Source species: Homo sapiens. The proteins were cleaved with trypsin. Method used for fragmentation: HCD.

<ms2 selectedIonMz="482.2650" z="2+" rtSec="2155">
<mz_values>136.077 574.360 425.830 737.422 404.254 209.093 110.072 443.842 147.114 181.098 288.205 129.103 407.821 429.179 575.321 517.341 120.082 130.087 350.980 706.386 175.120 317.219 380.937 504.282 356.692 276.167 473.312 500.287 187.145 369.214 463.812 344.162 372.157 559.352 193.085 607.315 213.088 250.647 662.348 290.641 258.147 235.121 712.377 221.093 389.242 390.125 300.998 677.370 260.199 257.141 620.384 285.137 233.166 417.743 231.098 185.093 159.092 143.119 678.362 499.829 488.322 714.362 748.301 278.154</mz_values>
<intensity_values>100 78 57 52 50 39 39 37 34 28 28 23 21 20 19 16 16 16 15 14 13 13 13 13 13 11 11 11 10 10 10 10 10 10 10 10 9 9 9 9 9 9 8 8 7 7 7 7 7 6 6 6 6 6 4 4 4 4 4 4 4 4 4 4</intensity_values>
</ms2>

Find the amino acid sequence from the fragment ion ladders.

The precursor, m/z 482.2650 with charge state 2+, has neutral mass 962.515 Da.

y ladder, starting at 19.018 for water plus a proton, read from the C-terminus:
y1 147.114: +128.096 = K
y2 260.199: +113.085 = L/I
y3 317.219: +57.020 = G
y4 404.254: +87.035 = S
y5 517.341: +113.087 = L/I
y6 574.360: +57.019 = G
y7 737.422: +163.062 = Y
Subtracting the last y ion from MH+: 226.10 = tentatively E + P, order unknown

Partial sequence: <gap 226.10>YGLSGLK. L stands for leucine or isoleucine, which have the same mass.

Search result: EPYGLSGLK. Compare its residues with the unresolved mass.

226.10 = EP (calculated 226.095)
Calculated mass 962.507 Da; observed 962.515 Da.

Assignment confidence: high, 99%
Explained peaks: 129.103 -> y1-H2O, 130.087 -> y1-NH3, 136.077 -> immonium Y, 147.114 -> y1, 209.093 -> b2-H2O, 221.093 -> int. YG, 258.147 -> int. GLS, 260.199 -> y2, 317.219 -> y3, 369.214 -> y7(2+), 372.157 -> b3-H2O, 404.254 -> y4, 417.743 -> y8(2+), 429.179 -> b4-H2O, 517.341 -> y5, 574.360 -> y6, 737.422 -> y7